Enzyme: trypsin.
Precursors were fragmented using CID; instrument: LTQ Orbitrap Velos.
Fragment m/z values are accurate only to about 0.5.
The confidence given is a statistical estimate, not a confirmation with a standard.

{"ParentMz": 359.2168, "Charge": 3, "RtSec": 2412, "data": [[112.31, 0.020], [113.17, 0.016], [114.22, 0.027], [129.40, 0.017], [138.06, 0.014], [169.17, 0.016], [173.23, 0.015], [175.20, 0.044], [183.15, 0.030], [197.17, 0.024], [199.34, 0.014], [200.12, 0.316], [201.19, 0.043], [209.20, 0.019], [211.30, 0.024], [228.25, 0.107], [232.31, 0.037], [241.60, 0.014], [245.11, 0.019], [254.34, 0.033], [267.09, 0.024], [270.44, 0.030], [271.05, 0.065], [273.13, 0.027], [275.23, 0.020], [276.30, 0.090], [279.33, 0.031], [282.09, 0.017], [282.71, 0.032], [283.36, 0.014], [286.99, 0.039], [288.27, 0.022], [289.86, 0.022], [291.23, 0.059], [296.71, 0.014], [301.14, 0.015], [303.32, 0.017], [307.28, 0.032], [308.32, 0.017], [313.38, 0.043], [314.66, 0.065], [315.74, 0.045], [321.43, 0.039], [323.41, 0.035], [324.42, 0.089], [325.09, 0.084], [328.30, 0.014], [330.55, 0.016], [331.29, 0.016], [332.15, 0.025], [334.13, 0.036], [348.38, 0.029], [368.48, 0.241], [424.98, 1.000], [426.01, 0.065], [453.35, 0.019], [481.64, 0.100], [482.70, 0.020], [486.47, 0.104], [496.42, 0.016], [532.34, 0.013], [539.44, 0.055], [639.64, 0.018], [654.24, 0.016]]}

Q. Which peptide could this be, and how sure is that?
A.
1. NLLPVGHLGR (confident, 99%)

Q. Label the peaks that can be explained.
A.
m/z 175.20: y1
m/z 232.31: y2
m/z 539.44: y5
m/z 270.44: y5++
m/z 368.48: y7++
m/z 424.98: y8++
m/z 481.64: y9++
m/z 228.25: b2
m/z 324.42: b3-NH3
m/z 200.12: a2
m/z 313.38: a3

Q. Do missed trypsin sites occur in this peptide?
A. None.